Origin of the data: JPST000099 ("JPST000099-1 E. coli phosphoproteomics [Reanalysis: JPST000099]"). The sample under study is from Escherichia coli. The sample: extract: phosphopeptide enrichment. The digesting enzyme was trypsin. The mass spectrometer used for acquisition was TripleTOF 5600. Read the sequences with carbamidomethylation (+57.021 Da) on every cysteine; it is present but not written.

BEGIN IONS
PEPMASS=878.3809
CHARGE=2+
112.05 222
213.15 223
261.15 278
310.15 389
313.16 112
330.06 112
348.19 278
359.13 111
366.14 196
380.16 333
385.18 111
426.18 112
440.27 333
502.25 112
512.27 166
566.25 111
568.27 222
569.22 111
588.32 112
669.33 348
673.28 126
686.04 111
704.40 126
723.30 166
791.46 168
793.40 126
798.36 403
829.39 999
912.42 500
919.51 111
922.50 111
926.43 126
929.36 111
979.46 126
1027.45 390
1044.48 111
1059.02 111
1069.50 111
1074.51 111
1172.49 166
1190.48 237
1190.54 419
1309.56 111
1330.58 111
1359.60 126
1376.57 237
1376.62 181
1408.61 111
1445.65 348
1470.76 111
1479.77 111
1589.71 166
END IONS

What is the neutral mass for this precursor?
From (m/z − 1.00728) × 2 we get 1754.747 Da.

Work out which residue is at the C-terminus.
The residue is lysine (K).

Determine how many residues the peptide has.
Length: 14 residues.

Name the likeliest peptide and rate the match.
LVS(+79.97)WYDNETGYSNK (confidence 99%)

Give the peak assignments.
261.15 [y2] | 348.19 [y3] | 380.16 [b3] | 568.27 [y5] | 669.33 [y6] | 723.30 [y12-H3PO4^2+] | 798.36 [y7] | 829.39 [precursor-H3PO4^2+] | 912.42 [y8] | 1027.45 [y9] | 1172.49 [y10-H2O] | 1190.48 [y10] | 1376.57 [y11]

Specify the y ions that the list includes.
y2, y3, y5, y6, y7, y8, y9, y10 and y11.

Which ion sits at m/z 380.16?
The annotation at m/z 380.16 is b3, which stands for the first 3 residues (LVS), charge 1+.

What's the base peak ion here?
The ion at m/z 829.39 is precursor-H3PO4^2+, corresponding to the whole peptide after loss of phosphoric acid.